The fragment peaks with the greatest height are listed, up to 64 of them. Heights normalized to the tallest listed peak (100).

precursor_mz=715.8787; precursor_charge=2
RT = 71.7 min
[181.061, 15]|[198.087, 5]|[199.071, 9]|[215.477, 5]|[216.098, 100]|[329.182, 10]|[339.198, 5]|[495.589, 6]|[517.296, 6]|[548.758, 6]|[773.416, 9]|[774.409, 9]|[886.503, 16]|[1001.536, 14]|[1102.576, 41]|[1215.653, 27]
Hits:
1. SQITDLQQQIEK (confidence 99%)
Calculated mass: 1429.7413 Da
Mass error: +1.1 ppm
Taxon: Hypsibius exemplaris
Precursor neutral mass: 1429.743 Da
Explained peaks: 216.098 (b2), 1102.576 (y9), 1215.653 (y10), 886.503 (y7), 1001.536 (y8), 329.182 (b3), 199.071 (b2-NH3), 773.416 (y6), 517.296 (y4), 198.087 (b2-H2O)

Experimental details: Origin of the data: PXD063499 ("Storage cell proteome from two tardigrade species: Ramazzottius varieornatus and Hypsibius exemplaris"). The study's record names Ramazzottius varieornatus and Hypsibius exemplaris. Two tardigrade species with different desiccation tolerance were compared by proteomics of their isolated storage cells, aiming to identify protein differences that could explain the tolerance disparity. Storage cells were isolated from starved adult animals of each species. The sample: material: storage cells; treatment: starved 48 h. Proteolytic enzyme: trypsin. Fragment spectra were generated by HCD and measured on Orbitrap Exploris 480.